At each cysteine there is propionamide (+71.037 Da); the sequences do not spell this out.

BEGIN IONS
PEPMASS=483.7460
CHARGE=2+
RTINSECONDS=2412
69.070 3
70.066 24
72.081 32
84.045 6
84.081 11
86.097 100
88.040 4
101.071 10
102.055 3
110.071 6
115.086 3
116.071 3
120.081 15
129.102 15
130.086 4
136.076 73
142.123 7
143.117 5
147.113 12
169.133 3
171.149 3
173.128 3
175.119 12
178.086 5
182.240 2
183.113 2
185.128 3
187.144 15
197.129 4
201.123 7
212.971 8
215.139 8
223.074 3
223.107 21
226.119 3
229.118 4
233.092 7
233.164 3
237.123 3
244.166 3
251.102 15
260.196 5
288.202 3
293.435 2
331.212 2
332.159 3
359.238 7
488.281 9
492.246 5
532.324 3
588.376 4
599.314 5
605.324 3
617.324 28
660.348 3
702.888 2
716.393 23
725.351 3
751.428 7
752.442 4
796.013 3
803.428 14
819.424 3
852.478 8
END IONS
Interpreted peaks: 175.119 y1; 288.202 y2; 359.238 y3; 488.281 y4; 617.324 y5; 716.393 y6; 803.428 y7; 251.102 b2; 599.314 y5-H2O; 233.092 b2-H2O; 332.159 b3-H2O; 223.107 a2; 185.128 internal-AL; 201.123 internal-VE-CO; 229.118 internal-VE; 72.081 Imm-V; 84.045 Imm-E-H2O; 86.097 Imm-L/I; 102.055 Imm-E; 136.076 Imm-Y
Candidate peptides:
1. YSVEEALR 99%
Modified residues: none
Calculated monoisotopic mass: 965.4818 Da
Error: -4.5 ppm
Intensity explained: 60%
Bond coverage: 7 of 7
Protein match: Epiplakin 1 (EPPK1, A0A3Q1LMV9)
Position in protein: 662-669
Species: Bos taurus

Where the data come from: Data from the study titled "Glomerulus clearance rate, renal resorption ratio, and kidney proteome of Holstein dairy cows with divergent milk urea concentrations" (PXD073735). This sample is of Bos taurus origin. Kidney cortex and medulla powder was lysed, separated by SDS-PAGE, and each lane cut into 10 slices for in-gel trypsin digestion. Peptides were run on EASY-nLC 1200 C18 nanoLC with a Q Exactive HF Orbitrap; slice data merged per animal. Recorded for this sample: strain: German Holstein; material: kidney cortex and medulla; medium: total mixed ration, 15% crude protein. Proteins were proteolysed with trypsin. Spectra were acquired on Q Exactive HF.